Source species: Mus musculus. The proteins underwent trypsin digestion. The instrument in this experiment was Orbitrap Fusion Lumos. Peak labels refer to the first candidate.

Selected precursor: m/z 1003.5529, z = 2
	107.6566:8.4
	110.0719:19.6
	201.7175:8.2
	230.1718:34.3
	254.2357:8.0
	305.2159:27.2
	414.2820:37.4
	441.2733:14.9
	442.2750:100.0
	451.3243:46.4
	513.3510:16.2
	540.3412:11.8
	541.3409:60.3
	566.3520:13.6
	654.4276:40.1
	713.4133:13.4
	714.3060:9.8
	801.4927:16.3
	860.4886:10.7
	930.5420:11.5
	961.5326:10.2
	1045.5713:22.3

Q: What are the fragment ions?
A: 442.2750: b1, 541.3409: b2, 451.3243: y1, 654.4276: b3, 414.2820: a1, 305.2159: cleaved tag, 1045.5713: b6, 110.0719: imm. H, 801.4927: b4, 513.3510: a2, 566.3520: y2, 713.4133: y3, 930.5420: b5, 860.4886: y4, 961.5326: y5

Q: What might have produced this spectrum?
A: (tmtpro)-HVLFEDTFFDK(tmtpro)
Probability: 0.99

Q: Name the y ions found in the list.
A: y1, y2, y3, y4 and y5.

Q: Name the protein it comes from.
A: Synaptic vesicle glycoprotein 2B (Sv2b, Q8BG39), residues 466 to 476.

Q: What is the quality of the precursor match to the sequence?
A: The theoretical m/z is 1003.5476, which gives an error of +5.3 ppm.